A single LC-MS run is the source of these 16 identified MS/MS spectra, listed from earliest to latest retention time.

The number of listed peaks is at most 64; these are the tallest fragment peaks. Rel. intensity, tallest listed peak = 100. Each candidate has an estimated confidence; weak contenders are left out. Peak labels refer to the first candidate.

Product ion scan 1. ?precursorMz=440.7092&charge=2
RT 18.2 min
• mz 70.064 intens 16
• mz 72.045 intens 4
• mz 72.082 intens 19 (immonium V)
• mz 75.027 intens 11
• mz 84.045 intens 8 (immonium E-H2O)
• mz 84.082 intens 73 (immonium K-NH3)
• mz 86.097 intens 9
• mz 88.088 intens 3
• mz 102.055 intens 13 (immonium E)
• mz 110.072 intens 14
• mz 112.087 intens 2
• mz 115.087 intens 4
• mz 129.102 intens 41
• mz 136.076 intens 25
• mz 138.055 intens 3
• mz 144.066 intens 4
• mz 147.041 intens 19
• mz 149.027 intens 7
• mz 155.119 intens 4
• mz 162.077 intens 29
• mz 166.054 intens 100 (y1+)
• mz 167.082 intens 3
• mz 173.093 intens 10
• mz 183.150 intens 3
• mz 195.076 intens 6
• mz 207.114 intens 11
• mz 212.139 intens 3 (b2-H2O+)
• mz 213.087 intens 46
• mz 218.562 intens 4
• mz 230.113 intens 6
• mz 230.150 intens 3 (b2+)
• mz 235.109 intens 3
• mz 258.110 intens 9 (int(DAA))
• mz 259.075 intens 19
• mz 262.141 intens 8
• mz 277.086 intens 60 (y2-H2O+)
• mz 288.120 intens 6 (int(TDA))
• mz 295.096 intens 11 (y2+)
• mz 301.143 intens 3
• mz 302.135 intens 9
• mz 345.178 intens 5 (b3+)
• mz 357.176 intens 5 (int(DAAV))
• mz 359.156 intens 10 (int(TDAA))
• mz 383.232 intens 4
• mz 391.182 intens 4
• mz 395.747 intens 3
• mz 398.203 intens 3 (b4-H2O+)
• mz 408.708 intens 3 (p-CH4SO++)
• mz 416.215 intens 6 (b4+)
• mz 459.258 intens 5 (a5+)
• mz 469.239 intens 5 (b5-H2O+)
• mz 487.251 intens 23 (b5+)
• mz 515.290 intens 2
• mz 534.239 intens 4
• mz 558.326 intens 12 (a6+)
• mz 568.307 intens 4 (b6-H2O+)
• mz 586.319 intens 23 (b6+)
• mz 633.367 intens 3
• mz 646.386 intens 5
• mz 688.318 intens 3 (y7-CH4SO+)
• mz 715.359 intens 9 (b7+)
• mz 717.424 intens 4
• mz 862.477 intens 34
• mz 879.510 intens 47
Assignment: KTDAAVEM(ox) (0.99)

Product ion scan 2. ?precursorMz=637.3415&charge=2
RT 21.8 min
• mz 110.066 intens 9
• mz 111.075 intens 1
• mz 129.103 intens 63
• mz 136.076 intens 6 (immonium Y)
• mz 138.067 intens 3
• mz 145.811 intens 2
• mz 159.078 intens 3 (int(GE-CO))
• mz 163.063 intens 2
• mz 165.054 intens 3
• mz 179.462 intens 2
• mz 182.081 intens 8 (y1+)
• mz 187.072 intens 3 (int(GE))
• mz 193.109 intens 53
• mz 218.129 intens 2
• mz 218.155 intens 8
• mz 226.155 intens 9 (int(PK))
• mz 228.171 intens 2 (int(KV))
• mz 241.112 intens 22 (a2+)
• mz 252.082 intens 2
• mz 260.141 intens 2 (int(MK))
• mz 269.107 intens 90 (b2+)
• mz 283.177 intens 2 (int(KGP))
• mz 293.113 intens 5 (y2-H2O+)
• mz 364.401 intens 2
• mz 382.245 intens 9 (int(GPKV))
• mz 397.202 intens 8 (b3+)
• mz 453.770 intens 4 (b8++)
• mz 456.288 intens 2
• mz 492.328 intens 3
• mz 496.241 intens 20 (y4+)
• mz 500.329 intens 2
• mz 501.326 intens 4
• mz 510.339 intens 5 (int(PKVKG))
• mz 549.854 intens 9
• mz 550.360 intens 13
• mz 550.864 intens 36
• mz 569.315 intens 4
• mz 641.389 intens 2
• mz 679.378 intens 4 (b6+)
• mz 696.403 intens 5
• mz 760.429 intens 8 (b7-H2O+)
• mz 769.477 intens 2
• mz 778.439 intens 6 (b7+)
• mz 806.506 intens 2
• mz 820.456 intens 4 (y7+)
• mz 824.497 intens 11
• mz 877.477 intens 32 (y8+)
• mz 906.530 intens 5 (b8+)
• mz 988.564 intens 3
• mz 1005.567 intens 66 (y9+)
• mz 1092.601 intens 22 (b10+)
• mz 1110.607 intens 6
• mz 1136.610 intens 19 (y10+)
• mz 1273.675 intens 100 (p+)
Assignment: HMKGPKVKGEY (0.99)

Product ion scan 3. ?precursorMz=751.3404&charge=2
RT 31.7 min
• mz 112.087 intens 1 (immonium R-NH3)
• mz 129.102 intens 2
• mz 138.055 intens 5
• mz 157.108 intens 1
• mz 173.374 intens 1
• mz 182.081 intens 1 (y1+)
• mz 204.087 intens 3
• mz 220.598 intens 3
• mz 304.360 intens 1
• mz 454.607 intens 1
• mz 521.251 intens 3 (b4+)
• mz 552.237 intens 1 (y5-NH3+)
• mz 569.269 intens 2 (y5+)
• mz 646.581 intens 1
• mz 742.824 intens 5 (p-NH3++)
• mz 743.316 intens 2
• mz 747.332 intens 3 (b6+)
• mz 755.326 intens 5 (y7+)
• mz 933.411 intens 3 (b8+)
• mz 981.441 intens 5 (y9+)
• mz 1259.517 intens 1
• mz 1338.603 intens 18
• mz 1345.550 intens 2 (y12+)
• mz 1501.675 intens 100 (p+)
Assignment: RSYNPEGESSGRY (0.90)

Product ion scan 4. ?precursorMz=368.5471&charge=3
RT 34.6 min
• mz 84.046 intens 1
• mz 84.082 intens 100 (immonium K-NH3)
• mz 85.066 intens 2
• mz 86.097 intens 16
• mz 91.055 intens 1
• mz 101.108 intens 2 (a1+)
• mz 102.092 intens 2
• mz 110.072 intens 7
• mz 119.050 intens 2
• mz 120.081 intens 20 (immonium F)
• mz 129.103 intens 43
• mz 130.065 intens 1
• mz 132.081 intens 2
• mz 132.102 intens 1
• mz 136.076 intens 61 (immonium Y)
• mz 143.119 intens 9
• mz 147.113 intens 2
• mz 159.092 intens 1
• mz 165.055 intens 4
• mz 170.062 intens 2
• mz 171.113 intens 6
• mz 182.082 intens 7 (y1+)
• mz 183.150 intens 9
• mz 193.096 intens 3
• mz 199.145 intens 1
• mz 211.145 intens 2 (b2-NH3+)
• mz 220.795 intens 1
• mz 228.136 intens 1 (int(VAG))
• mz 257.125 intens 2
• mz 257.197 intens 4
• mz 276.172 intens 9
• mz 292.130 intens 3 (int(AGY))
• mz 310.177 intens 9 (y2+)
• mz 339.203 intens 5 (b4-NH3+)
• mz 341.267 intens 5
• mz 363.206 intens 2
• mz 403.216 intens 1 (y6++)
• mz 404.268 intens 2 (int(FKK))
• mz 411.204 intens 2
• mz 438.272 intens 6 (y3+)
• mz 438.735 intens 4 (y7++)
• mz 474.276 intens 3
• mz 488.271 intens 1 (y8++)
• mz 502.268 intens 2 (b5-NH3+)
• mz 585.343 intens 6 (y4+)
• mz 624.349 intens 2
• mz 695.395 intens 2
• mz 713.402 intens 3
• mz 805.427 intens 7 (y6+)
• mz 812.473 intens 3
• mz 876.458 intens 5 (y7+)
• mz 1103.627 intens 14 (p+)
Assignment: KVAGYFKKY (0.99)

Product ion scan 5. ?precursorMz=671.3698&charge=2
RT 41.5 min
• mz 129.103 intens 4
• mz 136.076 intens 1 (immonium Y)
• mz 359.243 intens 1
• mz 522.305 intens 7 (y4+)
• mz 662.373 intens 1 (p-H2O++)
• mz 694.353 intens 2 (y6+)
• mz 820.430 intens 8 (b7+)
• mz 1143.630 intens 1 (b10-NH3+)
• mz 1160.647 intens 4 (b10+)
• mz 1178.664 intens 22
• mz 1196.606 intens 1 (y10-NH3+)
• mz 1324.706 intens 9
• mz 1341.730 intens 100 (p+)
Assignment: KSLYRGDIARY (0.90)

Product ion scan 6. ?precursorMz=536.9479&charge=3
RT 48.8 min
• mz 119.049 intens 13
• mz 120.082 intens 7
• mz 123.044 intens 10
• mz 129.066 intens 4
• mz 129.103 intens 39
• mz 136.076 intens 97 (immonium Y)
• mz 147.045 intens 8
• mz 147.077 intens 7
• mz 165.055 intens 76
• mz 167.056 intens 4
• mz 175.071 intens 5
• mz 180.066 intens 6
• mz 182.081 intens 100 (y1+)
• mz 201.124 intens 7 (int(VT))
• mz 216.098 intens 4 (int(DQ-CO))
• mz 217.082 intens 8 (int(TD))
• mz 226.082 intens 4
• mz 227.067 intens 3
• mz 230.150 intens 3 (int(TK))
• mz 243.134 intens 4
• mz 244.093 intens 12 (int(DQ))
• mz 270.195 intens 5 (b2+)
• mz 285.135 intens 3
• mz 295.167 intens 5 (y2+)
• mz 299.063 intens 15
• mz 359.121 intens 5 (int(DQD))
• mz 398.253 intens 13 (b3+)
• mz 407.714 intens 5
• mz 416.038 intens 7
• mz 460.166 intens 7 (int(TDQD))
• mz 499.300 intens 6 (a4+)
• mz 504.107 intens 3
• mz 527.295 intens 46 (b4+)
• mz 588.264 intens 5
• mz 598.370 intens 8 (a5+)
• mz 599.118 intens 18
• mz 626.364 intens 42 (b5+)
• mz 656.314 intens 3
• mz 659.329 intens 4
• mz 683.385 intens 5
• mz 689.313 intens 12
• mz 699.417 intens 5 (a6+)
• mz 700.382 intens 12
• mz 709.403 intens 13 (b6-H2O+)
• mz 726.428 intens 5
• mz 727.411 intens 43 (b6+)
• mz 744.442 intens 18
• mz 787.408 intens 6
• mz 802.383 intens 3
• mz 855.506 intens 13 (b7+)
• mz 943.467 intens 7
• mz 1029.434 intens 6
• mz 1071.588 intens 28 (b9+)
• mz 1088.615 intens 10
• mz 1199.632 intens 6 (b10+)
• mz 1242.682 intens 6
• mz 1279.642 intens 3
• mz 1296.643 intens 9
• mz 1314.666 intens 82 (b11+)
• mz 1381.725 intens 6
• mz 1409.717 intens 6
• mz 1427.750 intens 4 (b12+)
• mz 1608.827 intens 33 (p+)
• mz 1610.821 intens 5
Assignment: RLQEVTKTDQDLY (0.99)

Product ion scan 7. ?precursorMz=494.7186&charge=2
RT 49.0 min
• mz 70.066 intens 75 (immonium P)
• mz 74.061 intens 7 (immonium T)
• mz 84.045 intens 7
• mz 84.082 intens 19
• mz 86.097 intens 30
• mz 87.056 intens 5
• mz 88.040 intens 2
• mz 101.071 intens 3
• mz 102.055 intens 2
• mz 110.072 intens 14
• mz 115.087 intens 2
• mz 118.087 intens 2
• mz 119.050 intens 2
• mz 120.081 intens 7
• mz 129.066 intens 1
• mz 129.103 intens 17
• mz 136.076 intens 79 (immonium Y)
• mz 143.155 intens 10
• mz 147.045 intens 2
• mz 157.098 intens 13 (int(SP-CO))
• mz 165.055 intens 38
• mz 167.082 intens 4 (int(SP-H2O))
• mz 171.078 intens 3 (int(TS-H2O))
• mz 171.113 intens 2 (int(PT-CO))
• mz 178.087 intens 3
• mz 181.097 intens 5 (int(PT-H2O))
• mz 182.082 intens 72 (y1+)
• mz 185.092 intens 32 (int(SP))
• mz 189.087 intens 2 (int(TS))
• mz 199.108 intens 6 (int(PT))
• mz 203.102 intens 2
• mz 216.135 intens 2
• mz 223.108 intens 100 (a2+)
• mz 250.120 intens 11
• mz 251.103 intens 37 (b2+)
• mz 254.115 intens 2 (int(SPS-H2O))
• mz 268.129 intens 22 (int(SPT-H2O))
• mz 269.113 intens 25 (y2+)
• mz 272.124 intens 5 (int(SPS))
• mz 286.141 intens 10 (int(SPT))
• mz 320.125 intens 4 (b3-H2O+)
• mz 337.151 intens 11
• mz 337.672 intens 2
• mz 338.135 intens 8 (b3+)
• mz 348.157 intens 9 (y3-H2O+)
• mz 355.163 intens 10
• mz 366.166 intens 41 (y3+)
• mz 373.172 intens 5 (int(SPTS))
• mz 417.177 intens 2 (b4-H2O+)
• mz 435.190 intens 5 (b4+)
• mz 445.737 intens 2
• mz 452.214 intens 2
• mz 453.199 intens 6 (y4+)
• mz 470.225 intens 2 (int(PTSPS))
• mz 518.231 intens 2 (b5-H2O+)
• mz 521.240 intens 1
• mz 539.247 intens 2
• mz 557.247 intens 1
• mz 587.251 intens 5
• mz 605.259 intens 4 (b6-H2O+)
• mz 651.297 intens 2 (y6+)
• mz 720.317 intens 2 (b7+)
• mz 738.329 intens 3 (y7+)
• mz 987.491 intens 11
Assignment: SYSPTSPSY (0.99)

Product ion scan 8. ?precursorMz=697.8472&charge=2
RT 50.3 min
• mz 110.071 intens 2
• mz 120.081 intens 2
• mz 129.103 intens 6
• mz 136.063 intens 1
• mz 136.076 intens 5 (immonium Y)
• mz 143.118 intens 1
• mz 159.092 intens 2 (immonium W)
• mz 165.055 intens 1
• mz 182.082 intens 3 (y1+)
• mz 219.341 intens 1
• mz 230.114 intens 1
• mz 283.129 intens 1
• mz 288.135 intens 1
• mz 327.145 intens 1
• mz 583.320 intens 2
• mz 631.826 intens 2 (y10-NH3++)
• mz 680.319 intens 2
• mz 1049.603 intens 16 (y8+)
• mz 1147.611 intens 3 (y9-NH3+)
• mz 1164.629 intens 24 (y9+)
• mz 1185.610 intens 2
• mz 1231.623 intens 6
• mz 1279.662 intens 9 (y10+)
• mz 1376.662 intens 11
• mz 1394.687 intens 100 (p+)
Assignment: DDDRRWKAGLY (0.90)

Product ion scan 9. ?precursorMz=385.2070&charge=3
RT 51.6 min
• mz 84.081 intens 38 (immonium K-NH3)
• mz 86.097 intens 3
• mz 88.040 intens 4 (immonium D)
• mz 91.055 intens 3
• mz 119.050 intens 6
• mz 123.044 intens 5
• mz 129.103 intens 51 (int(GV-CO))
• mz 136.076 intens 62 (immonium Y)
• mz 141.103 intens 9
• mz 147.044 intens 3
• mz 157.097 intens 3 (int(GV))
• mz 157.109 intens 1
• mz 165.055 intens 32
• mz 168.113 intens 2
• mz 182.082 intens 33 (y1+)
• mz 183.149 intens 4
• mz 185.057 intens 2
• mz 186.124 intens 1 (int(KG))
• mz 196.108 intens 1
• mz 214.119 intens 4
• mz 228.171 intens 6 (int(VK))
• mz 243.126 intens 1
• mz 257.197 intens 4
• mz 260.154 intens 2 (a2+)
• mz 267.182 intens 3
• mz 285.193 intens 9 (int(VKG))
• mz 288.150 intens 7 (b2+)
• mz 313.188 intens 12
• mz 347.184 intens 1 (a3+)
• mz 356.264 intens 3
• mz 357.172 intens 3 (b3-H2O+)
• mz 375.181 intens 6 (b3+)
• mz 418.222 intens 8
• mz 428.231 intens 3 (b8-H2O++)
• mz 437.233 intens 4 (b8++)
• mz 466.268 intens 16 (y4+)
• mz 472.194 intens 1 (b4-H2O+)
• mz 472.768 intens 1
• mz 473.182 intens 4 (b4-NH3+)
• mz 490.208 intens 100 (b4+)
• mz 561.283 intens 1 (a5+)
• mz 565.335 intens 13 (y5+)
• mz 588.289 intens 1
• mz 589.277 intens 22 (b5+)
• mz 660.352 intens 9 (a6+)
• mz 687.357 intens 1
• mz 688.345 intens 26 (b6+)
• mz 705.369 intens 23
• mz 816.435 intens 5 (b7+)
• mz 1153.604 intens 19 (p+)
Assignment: RMSDVVKGVY (0.99)

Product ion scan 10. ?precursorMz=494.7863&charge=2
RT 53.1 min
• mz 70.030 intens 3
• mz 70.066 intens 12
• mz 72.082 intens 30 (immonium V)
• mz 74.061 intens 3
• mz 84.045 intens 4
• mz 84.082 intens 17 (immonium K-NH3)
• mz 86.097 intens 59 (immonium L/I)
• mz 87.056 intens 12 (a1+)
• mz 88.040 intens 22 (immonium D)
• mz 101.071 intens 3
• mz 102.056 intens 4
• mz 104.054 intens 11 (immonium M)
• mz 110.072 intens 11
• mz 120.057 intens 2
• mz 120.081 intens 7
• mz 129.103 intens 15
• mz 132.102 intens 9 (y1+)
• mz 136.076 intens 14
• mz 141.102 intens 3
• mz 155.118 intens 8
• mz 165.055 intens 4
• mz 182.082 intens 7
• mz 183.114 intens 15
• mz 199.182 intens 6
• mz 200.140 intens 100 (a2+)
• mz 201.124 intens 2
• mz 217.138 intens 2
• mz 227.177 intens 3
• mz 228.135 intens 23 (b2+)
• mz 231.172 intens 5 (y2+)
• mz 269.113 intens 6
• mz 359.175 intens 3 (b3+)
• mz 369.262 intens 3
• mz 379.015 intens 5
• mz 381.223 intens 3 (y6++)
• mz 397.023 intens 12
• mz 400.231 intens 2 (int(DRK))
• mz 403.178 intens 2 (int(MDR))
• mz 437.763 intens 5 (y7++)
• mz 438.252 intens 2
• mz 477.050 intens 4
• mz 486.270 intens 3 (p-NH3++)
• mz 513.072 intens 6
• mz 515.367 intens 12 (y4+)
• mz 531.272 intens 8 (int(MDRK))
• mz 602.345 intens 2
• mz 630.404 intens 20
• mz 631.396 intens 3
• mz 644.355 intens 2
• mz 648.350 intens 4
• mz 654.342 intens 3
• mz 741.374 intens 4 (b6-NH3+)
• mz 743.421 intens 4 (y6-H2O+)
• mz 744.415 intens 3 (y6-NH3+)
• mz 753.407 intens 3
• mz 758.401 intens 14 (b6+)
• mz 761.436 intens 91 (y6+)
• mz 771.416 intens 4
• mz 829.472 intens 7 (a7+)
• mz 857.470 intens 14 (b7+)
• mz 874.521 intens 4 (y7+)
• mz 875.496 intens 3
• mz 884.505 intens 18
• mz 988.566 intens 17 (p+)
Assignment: NLMDRKVL (0.99)

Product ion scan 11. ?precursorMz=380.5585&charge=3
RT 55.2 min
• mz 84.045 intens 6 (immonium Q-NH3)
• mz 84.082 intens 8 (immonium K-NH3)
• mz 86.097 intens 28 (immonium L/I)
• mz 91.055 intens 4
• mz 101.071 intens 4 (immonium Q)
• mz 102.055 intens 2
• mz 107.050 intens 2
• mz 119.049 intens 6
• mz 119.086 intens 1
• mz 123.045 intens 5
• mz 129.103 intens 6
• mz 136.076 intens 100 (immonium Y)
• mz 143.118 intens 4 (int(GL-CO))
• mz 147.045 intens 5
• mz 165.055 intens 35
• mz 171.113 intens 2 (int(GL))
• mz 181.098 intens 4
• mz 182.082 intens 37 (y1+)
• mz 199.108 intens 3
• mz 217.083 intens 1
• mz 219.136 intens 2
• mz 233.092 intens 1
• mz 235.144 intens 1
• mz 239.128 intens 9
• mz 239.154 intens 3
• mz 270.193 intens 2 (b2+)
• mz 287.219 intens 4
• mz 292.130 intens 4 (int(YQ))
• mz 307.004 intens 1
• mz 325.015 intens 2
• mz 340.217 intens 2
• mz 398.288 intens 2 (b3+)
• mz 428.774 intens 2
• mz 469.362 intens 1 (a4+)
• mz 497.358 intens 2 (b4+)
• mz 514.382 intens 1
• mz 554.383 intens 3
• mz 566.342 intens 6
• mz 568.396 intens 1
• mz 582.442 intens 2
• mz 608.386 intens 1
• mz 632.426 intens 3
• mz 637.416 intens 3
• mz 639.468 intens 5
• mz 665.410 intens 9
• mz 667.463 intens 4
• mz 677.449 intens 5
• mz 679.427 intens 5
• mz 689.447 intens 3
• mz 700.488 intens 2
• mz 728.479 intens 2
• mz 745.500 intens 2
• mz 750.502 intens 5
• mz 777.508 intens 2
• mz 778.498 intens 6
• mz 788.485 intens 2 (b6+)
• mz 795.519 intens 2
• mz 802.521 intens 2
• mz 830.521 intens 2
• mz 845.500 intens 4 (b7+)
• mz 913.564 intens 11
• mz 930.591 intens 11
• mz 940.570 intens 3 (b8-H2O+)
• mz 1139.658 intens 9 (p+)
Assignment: RLKVYQGLY (0.99)

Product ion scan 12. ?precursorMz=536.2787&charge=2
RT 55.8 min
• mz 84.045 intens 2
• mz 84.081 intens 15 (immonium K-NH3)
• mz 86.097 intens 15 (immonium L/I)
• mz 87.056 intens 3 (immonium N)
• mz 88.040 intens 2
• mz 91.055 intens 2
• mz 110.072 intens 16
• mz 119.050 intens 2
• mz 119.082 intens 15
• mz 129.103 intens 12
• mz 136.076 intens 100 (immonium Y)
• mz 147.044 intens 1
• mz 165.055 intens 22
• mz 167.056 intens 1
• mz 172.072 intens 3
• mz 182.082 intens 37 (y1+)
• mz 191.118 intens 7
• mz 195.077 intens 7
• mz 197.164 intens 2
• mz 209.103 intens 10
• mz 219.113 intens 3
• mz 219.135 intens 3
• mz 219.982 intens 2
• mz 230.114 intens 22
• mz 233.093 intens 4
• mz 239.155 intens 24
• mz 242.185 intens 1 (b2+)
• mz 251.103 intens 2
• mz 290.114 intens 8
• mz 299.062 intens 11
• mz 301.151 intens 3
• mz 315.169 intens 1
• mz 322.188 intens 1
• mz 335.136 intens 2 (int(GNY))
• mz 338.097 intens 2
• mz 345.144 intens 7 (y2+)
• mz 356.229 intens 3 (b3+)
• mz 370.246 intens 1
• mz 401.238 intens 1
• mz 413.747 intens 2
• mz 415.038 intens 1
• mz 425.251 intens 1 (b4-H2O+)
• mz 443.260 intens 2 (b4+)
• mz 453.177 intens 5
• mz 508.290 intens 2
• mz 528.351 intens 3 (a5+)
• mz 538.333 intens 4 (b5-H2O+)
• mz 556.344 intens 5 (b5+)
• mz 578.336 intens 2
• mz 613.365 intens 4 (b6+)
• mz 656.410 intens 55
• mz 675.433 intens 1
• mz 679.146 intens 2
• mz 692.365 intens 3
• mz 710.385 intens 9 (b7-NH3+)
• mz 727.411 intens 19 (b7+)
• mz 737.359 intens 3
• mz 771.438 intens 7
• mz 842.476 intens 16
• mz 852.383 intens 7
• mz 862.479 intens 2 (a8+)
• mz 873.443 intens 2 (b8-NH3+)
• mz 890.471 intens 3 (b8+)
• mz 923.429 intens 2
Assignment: KLNSIGNYY (0.99)

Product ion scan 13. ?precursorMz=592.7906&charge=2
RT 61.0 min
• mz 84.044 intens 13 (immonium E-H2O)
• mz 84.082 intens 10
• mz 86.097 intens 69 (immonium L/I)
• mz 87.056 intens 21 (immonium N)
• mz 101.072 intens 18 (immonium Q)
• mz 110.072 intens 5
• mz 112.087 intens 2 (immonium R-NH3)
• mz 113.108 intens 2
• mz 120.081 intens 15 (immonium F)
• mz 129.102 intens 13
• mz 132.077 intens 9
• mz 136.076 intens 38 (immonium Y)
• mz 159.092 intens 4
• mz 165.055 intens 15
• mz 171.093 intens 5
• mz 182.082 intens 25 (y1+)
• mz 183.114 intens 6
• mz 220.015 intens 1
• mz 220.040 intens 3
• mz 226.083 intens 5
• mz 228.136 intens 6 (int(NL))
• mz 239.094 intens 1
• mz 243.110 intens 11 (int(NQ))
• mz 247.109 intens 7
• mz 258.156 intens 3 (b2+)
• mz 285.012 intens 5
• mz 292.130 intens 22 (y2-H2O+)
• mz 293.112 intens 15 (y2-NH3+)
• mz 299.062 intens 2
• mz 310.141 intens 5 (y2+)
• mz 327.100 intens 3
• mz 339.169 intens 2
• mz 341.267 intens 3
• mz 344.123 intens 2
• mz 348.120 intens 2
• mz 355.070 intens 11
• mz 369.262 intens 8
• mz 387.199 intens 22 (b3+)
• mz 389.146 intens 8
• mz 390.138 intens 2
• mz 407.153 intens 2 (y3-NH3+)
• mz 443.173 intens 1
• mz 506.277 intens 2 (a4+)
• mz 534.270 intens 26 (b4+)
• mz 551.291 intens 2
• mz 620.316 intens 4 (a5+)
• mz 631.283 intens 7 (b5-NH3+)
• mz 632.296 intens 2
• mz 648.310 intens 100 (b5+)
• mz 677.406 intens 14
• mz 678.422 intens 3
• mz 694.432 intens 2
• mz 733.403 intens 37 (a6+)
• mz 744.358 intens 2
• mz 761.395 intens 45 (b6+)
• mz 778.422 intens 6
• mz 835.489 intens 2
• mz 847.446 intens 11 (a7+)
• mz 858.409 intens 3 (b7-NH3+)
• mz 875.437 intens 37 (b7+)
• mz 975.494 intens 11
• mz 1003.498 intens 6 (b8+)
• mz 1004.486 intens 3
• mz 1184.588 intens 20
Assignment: RTEFNLNQY (0.99)

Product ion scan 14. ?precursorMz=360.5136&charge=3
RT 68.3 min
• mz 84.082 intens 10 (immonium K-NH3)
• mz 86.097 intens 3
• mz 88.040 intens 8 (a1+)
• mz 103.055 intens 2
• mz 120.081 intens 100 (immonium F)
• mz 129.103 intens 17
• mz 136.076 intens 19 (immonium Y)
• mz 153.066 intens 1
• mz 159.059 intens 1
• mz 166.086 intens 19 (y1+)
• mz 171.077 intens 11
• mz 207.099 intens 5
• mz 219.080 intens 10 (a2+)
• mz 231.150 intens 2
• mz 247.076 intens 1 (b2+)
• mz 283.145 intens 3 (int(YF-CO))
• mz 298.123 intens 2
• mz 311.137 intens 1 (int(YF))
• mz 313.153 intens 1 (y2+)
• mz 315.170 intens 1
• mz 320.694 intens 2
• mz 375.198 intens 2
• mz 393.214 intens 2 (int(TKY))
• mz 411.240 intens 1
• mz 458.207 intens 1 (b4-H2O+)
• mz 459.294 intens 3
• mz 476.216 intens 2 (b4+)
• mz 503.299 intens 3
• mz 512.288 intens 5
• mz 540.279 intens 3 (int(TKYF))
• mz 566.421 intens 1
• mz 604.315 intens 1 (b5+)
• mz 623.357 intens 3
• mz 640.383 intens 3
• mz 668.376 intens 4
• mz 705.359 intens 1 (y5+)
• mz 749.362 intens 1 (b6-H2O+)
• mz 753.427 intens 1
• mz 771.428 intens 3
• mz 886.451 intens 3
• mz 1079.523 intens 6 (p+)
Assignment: DMKTKYFF (0.99)

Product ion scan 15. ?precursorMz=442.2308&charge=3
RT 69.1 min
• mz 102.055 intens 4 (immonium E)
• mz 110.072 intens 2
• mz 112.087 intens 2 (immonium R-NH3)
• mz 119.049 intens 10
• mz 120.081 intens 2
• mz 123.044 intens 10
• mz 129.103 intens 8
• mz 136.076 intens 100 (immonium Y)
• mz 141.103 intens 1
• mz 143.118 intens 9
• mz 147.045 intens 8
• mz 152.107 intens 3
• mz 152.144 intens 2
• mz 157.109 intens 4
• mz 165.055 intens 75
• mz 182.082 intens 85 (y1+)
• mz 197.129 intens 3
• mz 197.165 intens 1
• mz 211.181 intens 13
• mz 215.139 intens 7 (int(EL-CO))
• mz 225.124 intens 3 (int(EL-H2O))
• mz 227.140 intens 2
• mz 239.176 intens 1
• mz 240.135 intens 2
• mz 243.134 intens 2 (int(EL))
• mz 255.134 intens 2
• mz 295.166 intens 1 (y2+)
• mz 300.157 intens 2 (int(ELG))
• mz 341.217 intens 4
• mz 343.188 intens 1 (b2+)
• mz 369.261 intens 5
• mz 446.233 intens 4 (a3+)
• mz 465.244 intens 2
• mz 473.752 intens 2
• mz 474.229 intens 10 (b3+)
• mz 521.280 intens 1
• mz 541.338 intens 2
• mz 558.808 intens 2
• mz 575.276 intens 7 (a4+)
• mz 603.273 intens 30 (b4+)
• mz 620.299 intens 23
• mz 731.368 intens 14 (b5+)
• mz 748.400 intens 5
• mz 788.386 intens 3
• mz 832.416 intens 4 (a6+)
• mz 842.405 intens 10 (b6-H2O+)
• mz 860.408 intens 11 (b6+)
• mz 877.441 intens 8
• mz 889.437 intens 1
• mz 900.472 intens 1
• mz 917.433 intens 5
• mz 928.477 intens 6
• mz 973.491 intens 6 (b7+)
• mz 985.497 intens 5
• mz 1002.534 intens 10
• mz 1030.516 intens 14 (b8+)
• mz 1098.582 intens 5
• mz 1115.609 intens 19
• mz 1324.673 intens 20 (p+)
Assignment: RWMEKELGLY (0.99)

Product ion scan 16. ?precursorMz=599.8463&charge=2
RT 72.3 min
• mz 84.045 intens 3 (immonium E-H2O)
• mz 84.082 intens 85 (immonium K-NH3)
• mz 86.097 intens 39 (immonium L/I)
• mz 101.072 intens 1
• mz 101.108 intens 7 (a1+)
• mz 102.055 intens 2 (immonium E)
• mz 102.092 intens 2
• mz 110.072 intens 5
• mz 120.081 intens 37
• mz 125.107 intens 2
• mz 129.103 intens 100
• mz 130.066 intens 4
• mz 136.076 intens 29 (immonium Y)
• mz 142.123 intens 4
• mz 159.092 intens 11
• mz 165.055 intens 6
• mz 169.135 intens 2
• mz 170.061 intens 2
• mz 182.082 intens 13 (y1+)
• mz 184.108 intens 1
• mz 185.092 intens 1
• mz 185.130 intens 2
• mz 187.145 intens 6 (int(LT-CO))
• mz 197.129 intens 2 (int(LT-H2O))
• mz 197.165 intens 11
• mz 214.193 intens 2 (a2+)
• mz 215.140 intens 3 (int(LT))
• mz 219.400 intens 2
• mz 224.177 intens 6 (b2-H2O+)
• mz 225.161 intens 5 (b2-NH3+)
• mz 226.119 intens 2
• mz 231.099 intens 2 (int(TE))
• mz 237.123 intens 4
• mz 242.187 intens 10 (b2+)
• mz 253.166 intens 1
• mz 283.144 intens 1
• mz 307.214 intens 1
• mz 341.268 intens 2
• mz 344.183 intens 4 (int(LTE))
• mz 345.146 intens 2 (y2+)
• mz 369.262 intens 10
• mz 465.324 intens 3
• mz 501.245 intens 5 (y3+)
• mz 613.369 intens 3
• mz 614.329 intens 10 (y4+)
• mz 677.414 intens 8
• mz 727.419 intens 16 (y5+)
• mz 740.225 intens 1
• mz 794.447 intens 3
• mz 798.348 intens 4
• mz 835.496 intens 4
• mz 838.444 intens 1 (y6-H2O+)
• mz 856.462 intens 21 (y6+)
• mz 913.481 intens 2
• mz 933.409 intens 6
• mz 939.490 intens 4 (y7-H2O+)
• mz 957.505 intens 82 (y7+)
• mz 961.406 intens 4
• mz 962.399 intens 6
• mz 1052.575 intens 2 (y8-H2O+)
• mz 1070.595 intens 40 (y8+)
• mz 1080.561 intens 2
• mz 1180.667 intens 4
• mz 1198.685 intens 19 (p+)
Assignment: KLTELLRYY (0.99)

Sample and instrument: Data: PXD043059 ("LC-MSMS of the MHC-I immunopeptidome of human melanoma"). The sample was obtained from Homo sapiens. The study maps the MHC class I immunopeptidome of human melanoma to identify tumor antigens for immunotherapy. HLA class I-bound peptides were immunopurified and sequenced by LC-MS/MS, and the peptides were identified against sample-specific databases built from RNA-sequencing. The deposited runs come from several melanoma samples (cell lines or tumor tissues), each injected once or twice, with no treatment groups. Tissue or cell lysis in CHAPS buffer, MHC I immunoprecipitation with W6/32 antibody beads, acid elution, C18 stage-tip peptide isolation; nanoLC-MS/MS on Orbitrap (Q Exactive HF / HF-X), positive mode, data-dependent acquisition. The sample: extract: MHC class I immunoprecipitated peptides. Note that the peptides were measured with no protease digestion.